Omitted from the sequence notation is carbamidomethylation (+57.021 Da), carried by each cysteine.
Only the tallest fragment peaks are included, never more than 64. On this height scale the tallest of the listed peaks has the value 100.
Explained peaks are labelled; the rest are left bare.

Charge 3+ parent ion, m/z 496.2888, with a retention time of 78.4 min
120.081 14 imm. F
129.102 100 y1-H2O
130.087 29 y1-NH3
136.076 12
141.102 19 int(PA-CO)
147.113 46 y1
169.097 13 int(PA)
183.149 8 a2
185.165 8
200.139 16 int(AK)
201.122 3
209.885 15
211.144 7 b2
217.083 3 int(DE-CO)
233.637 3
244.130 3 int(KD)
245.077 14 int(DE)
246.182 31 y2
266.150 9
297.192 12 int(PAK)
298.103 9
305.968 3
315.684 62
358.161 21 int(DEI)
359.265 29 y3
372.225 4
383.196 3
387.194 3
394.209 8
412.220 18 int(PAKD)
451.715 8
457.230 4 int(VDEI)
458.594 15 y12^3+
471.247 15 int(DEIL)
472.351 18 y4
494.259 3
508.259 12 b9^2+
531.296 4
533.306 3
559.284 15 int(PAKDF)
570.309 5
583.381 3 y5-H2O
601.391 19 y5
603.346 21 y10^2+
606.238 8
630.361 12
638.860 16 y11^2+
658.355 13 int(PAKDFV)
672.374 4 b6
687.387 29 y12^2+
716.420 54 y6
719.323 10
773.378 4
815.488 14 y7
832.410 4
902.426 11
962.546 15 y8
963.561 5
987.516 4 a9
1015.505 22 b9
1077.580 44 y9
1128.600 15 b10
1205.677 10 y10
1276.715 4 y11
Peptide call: IPAKDFVDEILVK (confidence 99%)
Formula: C70H115N15O20; Theoretical neutral mass: 1485.8443 Da; Share of listed intensity explained: 78%; Bond coverage: 12 of 12; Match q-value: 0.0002; Measured neutral mass: 1485.845 Da; Stretches of unproven order: none

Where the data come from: Source organism: Clostridioides difficile 630. Sample details: strain: 630; material: spores; extract: total spore proteins, urea 8 M. Protease: trypsin. The mass spectrometer used was Q Exactive HF, with HCD as the fragmentation method.